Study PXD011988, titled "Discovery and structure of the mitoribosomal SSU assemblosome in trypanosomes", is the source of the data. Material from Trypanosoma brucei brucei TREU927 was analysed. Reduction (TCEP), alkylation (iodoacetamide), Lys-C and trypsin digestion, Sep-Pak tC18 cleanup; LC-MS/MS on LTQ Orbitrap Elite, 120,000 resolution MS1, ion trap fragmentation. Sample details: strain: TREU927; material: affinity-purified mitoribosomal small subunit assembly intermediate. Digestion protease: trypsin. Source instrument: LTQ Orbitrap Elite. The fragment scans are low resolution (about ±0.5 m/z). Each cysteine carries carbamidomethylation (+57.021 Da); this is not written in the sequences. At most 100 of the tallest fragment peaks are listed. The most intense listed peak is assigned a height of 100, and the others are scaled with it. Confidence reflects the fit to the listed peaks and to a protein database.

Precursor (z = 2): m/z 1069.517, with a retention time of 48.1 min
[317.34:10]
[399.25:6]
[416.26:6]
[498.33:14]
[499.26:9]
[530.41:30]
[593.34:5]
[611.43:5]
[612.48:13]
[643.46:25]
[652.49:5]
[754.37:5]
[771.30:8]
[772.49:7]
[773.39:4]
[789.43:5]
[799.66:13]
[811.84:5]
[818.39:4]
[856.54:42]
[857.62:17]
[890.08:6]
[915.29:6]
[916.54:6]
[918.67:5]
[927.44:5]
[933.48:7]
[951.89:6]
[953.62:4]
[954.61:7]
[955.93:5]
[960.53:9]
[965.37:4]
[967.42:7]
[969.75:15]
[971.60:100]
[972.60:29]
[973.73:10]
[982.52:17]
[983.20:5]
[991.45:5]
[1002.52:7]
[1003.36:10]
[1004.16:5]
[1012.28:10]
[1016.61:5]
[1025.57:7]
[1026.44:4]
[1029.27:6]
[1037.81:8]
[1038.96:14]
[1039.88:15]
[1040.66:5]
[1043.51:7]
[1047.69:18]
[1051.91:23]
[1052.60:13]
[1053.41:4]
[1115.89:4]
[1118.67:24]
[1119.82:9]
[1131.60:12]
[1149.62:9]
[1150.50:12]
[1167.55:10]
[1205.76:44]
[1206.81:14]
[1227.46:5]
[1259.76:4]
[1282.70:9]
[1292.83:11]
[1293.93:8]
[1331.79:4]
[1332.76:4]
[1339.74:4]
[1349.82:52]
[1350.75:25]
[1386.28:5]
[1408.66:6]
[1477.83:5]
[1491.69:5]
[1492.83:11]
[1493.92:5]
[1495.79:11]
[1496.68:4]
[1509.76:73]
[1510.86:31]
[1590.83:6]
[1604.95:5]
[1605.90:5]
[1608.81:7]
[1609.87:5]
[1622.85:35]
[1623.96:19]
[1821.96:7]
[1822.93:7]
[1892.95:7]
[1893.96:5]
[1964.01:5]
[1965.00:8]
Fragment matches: y3 at 317.34 | b5-H2O at 399.25 | y4 at 416.26 | b6-H2O at 498.33 | y5 at 530.41 | b7-H2O at 611.43 | b7-NH3 at 612.48 | y6 at 643.46 | b8-H2O at 771.30 | b8 at 789.43 | y8 at 799.66 | a9 at 818.39 | y9 at 856.54 | y9+i at 857.62 | y18(2+) at 890.08 | y19(2+) at 918.67 | b10 at 933.48 | y10-H2O at 953.62 | y10-NH3 at 954.61 | y10 at 971.60 | y10+i at 972.60 | b11-H2O at 1002.52 | y11 at 1118.67 | y11+i at 1119.82 | b12-H2O at 1149.62 | b12-NH3 at 1150.50 | b12 at 1167.55 | y12 at 1205.76 | y12+i at 1206.81 | b13 at 1282.70 | y13 at 1292.83 | y13+i at 1293.93 | y14-H2O at 1331.79 | b14 at 1339.74 | y14 at 1349.82 | y14+i at 1350.75 | b16-H2O at 1477.83 | y15-H2O at 1491.69 | y15-NH3 at 1492.83 | y15-NH3+i at 1493.92 | b16 at 1495.79 | b16+i at 1496.68 | y15 at 1509.76 | y15+i at 1510.86 | b17-H2O at 1590.83 | y16-H2O at 1604.95 | b17 at 1608.81 | b17+i at 1609.87 | y16 at 1622.85 | y16+i at 1623.96 | b19 at 1821.96 | b19+i at 1822.93 | b20 at 1892.95 | b20+i at 1893.96 | b21 at 1964.01
Candidates, best first:
1) SNTGGVICGSSFN(+0.98)GGVLNVAAR (confident)
Modifications: deamidation on N13
Monoisotopic mass: 2137.0222 Da
Intensity explained: 71%
Cleavages seen: 17 of 21
Protein: Aminotransferase class I/classII large domain-containing protein (Tb10.70.4120, Q38BR5)
Position in protein: 397-418
Measured neutral mass: 2137.019 Da